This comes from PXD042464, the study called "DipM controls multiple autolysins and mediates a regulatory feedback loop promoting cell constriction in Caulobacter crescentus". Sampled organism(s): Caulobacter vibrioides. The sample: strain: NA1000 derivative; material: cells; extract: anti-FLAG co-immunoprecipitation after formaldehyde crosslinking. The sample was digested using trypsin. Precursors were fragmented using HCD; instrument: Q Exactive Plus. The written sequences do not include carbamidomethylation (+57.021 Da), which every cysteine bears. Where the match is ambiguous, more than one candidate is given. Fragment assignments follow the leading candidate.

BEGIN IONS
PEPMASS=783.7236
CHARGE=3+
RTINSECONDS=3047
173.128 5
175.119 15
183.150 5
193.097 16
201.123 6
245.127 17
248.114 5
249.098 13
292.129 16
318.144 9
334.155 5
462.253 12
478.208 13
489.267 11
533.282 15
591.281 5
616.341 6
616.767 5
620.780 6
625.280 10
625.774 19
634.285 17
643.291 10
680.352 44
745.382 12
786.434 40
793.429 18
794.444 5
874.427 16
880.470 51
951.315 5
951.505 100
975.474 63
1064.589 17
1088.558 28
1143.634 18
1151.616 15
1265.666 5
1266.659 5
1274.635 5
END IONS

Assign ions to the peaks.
[(175.119, "y1 +R"), (462.253, "y3 +WT"), (533.282, "y4 +A"), (680.352, "y5 +F"), (793.429, "y6 +I"), (880.470, "y7 +S"), (951.505, "y8 +A"), (1064.589, "y9 +I"), (1151.616, "y10 +S"), (1265.666, "y11 +N"), (643.291, "b12 2+"), (248.114, "b2-H2O"), (249.098, "b2-NH3"), (634.285, "b12-H2O 2+"), (173.128, "int SI-CO"), (201.123, "int SI"), (1266.659, "y11 isotope")]

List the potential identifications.
QHQKGESTSTNSIASIFAWTR, 0.99